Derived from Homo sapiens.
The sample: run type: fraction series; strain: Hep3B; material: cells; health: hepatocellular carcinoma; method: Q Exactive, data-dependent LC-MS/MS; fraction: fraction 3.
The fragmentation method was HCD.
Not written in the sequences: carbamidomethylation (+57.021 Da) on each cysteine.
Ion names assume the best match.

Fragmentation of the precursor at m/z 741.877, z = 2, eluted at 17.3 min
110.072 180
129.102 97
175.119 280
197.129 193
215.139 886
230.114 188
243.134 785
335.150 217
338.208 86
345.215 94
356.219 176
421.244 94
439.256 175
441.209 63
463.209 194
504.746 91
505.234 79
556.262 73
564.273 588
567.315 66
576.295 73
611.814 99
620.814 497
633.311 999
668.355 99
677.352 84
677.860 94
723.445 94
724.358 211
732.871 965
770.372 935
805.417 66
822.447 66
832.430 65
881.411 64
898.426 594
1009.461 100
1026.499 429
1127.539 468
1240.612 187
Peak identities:
y5 633.311
parent-H2O^2 732.871
y6 770.372
a2 215.139
b2 243.134
y7 898.426
y9^2 564.273
y10^2 620.814
y9 1127.539
y8 1026.499
y1 175.119
y2 335.150
y3 463.209
internal TQ 230.114
y10 1240.612
immonium H 110.072
b3 356.219
b4-H2O 439.256
y8-NH3 1009.461
y10-H2O^2 611.814
y11-H2O^2 668.355
y11^2 isotope 677.860
b3-H2O 338.208
y11^2 677.352
y8-NH3^2 505.234
y4 576.295
b5-H2O 567.315
b7-H2O 832.430
y7-NH3 881.411
y7-NH3^2 441.209
First choice: ELLTQQHGLQCR
Match confidence: near certain
Chemical formula: C61H103N21O20S
Explained intensity: 90%
Source protein: Nucleolar protein 6 (NOL6, Q9H6R4)
Location: 767-778
Protein's organism: Homo sapiens
Neutral mass: 1481.739 Da